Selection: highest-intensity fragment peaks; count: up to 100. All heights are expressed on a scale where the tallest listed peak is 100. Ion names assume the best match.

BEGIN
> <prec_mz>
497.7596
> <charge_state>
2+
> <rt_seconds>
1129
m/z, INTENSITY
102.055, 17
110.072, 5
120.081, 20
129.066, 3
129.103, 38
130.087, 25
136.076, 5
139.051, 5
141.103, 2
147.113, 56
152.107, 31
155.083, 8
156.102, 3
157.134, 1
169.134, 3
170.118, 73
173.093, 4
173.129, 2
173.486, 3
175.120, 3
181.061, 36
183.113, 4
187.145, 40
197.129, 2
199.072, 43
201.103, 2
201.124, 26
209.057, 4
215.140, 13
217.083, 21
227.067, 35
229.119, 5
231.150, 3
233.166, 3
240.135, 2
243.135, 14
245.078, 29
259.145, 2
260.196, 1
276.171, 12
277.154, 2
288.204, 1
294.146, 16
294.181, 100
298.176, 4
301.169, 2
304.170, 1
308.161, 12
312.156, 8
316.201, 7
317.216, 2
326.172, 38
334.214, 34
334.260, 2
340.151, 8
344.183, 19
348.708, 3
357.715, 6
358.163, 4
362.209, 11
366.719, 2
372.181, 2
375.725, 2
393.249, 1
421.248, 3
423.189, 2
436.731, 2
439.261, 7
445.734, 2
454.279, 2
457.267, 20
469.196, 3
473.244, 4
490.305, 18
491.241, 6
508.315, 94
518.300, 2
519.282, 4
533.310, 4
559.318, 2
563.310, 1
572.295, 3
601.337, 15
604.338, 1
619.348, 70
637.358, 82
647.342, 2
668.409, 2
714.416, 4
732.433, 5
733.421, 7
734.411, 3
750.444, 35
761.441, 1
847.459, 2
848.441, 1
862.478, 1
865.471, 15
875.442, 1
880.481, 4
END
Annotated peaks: y1 +K 147.113 | y2 +F 294.181 | y3 +K[hydroxyisobutyryl] 508.315 | y4 +E 637.358 | y5 +L 750.444 | y5^2+ 375.725 | y6 +D 865.471 | b2 +ED 245.078 | b3 +L 358.163 | y1-H2O 129.103 | y1-NH3 130.087 | y2-H2O 276.171 | y2-NH3 277.154 | y3-H2O 490.305 | y4-H2O 619.348 | y5-H2O 732.433 | y5-NH3 733.421 | y5-H2O^2+ 366.719 | y6-H2O 847.459 | y6-NH3 848.441 | b2-H2O 227.067 | b3-H2O 340.151 | b4-H2O 469.196 | a1 102.055 | a2 217.083 | int(DL-CO) 201.124 | int(LE-CO) 215.140 | int(DL) 229.119 | int(LE) 243.135 | int(EK[hydroxyisobutyryl]-H2O) 326.172 | int(K[hydroxyisobutyryl]F-CO) 334.214 | int(EK[hydroxyisobutyryl]) 344.183 | int(K[hydroxyisobutyryl]F) 362.209 | int(LEK[hydroxyisobutyryl]) 457.267 | int(DLEK[hydroxyisobutyryl]) 572.295 | int(LEK[hydroxyisobutyryl]F) 604.338 | F immonium 120.081
ID: EDLEK[hydroxyisobutyryl]FK
Confidence: 90%
Monoisotopic mass: 993.5019 Da
Precursor error: +2.8 ppm
Share of listed intensity explained: 67%
Observed mass: 993.505 Da
Order not fixed by the main ion series: none

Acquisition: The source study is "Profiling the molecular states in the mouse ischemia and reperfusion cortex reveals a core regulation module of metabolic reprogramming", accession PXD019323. This one is from Mus musculus. Protease used: trypsin. Fragmentation was carried out by HCD, with Q Exactive Plus as the instrument.